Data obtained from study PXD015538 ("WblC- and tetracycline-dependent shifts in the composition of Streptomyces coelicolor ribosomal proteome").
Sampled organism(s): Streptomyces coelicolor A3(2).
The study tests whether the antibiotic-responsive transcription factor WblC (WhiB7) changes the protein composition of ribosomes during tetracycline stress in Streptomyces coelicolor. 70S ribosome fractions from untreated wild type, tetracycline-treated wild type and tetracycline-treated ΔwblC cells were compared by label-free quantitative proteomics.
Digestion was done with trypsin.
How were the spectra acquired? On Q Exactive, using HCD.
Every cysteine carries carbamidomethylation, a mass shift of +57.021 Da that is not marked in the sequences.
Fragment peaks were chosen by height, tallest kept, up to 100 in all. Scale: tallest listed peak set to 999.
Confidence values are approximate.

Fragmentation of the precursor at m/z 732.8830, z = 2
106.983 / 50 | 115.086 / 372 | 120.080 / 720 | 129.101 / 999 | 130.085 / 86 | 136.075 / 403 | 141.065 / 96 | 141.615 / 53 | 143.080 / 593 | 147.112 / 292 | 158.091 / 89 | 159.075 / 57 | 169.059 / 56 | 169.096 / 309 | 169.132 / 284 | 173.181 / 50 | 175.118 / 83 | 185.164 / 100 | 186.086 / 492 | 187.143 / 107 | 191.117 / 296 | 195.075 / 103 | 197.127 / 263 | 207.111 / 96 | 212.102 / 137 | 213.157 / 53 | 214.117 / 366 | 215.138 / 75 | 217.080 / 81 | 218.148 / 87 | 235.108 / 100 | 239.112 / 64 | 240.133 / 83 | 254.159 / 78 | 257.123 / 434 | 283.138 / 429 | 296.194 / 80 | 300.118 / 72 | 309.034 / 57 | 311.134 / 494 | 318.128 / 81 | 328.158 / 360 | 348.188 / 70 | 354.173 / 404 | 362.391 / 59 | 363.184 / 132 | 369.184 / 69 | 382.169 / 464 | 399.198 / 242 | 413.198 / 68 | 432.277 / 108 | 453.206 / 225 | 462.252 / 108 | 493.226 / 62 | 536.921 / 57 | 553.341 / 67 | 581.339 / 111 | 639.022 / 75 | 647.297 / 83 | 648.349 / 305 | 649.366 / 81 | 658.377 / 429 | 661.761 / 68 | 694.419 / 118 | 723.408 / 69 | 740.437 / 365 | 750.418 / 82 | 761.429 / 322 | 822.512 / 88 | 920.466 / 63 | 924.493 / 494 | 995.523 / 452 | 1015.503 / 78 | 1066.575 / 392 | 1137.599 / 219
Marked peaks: y1-H2O at 129.101 | b2 at 143.080 | b4-NH3 at 311.134 | y8 at 924.493 | internal-AN at 186.086 | b5-NH3 at 382.169 | y9 at 995.523 | internal-AAN at 257.123 | imm Y at 136.075 | y10 at 1066.575 | a2 at 115.086 | b3 at 214.117 | b4 at 328.158 | y7 at 761.429 | y6 at 648.349 | y1 at 147.112 | internal-LT-H2O at 197.127 | b5 at 399.198 | b6-NH3 at 453.206 | y11 at 1137.599 | y4 at 432.277 | internal-LT-CO at 187.143 | internal-AN-CO at 158.091 | y2 at 218.148 | y1-NH3 at 130.085 | internal-TDT at 318.128 | internal-TD at 217.080 | internal-LT at 215.138 | internal-TDT-H2O at 300.118 | internal-AYL at 348.188 | internal-YLTD at 493.226
Suggested sequence: AAANAAAYLTDTLAK [99%]
Modified residues: none | Formula: C64H105N17O22 | Error: -7.2 ppm | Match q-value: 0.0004 | From protein: Secreted protein (SCO2321, Q9KXJ9) | Location: 256-270 | Species: Streptomyces coelicolor | Measured neutral mass: 1463.751 Da | Order not fixed by the main ion series: T10-D11, T12-L13